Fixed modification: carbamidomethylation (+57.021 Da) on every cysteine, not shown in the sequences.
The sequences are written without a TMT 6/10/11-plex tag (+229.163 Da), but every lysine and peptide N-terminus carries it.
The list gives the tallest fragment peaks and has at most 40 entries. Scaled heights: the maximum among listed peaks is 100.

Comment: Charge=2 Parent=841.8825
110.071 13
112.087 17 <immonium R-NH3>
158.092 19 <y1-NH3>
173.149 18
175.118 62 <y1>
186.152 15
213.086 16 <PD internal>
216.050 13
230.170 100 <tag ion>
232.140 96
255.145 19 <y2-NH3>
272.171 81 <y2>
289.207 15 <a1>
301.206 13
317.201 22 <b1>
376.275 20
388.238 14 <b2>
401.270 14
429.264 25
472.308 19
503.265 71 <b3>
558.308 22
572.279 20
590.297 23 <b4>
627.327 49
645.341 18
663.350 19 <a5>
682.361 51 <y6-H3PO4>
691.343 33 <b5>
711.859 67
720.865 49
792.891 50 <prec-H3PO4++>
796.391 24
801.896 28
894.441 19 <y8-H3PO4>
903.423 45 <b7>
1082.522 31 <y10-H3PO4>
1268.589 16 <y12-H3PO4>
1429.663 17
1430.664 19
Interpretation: SADSTPDVNQS[+79.9663]PR (secure)
Mods: phosphorylation on S11 | Formula: C62[13C]4H109N19[15N]O29P | Calculated monoisotopic mass: 1681.7511 Da | Mass error: -0.4 ppm | Bonds covered: 8 of 12 | From protein: MAP kinase-activating death domain protein (MADD, Q8WXG6) | Residues: 146-158 | Organism: Homo sapiens | Neutral mass: 1681.750 Da | Specificity: one end was not made by the enzyme | Order not fixed by the main ion series: P6-D7, V8-S11

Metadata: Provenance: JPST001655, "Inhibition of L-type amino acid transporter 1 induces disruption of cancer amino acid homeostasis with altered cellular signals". Species of origin: Homo sapiens. Tryptic phosphopeptides enriched by Fe(III)-IMAC, TMT 10-plex labeled, mixed, high pH C18 fractionated; nano LC-MS/MS on Q Exactive, MS2-based TMT quantitation. Sample conditions: material: biliary tract cancer cells; strain: KKU-100; time: 15 min; extract: Fe(III)-IMAC phosphopeptide enrichment. Proteins were cut into peptides with trypsin. These spectra were measured on Q Exactive.